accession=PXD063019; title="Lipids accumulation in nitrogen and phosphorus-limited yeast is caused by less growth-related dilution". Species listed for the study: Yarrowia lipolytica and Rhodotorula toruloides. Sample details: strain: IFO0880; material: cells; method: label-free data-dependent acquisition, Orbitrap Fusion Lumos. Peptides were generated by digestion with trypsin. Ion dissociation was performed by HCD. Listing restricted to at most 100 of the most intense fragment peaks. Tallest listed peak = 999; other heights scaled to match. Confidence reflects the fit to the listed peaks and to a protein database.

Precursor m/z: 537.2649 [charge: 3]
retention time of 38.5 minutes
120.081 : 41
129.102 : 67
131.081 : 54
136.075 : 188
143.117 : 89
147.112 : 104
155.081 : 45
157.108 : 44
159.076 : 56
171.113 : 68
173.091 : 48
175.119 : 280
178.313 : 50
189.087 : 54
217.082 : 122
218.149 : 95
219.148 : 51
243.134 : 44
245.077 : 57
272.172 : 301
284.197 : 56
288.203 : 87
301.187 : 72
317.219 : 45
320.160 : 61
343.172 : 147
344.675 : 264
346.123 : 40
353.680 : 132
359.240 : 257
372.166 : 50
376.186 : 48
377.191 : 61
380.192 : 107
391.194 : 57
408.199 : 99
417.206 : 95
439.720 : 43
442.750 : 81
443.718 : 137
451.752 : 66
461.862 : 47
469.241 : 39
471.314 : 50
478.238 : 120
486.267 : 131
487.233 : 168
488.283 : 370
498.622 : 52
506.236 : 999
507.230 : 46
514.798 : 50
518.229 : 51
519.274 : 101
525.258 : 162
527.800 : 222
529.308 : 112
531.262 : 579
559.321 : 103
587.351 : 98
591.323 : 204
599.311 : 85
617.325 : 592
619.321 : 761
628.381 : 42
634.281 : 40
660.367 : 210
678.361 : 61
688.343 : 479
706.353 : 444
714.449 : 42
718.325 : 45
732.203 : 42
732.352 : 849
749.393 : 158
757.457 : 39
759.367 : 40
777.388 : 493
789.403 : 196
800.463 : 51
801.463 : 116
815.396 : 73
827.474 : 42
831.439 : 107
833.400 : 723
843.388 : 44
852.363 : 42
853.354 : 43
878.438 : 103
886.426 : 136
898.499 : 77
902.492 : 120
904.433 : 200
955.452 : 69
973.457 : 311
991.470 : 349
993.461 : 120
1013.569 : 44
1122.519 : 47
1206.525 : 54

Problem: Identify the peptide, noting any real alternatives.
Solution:
1. RGEYISATDEEALR 99%

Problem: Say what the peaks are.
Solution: int SA-CO (131.081), Y immonium (136.075), int AT-H2O (155.081), y(1)-H2O (157.108), int SA (159.076), int AT (173.091), y(1) (175.119), int TD-CO (189.087), int TD (217.082), int DE (245.077), y(2) (288.203), b(3) (343.172), b(6)-H2O²⁺ (344.675), int TDE (346.123), b(6)²⁺ (353.680), y(3) (359.240), b(7)-H2O²⁺ (380.192), y(7)-H2O²⁺ (408.199), y(7)²⁺ (417.206), b(8)²⁺ (439.720), y(8)-H2O²⁺ (443.718), a(4) (478.238), y(9)-H2O²⁺ (487.233), y(4) (488.283), b(4) (506.236), parent-H2O³⁺ (531.262), a(5) (591.323), y(5)-H2O (599.311), y(5) (617.325), b(5) (619.321), a(6) (678.361), b(6)-H2O (688.343), b(6) (706.353), y(6) (732.352), a(7) (749.393), b(7) (777.388), y(7)-H2O (815.396), y(7) (833.400), b(8) (878.438), y(8)-H2O (886.426), y(8) (904.433), y(9)-H2O (973.457), y(9) (991.470), b(9) (993.461)
Apparently also in the isolation window: GLLETGVQQK, 2+, precursor 536.80. Ions: y(1) (147.112), b(2) (171.113), b(3) (284.197), y(5) (559.321), y(6) (660.367), y(8) (902.492)